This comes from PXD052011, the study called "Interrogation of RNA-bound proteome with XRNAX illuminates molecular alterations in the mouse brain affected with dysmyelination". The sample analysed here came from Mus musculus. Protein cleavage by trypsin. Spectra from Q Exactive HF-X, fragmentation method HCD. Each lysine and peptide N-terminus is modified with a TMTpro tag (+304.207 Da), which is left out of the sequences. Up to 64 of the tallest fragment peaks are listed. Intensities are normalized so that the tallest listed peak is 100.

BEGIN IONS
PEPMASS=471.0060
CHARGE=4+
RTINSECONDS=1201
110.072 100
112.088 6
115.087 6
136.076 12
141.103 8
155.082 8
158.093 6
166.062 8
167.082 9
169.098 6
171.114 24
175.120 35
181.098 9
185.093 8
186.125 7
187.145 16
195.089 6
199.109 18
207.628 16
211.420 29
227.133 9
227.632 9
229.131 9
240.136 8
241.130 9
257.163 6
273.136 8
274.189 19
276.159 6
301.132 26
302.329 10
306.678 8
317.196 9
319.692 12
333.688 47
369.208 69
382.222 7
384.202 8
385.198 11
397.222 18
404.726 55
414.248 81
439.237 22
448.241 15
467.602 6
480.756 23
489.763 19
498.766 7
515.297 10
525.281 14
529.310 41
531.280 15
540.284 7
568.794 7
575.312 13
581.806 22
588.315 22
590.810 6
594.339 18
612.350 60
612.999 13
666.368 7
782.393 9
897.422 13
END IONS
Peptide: SHHAASTTTAPTPAAR [0.99]
Precursor error: +6.6 ppm; Intensity explained: 65%; Bond coverage: 11 of 15; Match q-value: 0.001; Neutral mass: 1879.995 Da; Residues whose order the peaks leave open: S1-H2, T8-A10
Explained peaks: [(110.07, "H immonium"), (112.09, "R-NH3 immonium"), (141.10, "int(AP-CO)"), (158.09, "y1-NH3"), (169.10, "int(AP)"), (171.11, "int(PT-CO)"), (175.12, "y1"), (181.10, "int(PT-H2O)"), (199.11, "int(PT)"), (207.63, "y4 2+"), (229.13, "y2-NH3"), (240.14, "int(PAA)"), (306.68, "y6 2+"), (317.20, "y3"), (333.69, "b3 2+"), (369.21, "b4 2+"), (397.22, "y4-NH3"), (404.73, "b5 2+"), (414.25, "y4"), (439.24, "b6-H2O 2+"), (448.24, "b6 2+"), (489.76, "b7-H2O 2+"), (498.77, "b7 2+"), (515.30, "y5"), (529.31, "b2"), (540.28, "b8-H2O 2+"), (590.81, "b9-H2O 2+"), (594.34, "y6-H2O"), (612.35, "y6"), (666.37, "b3")]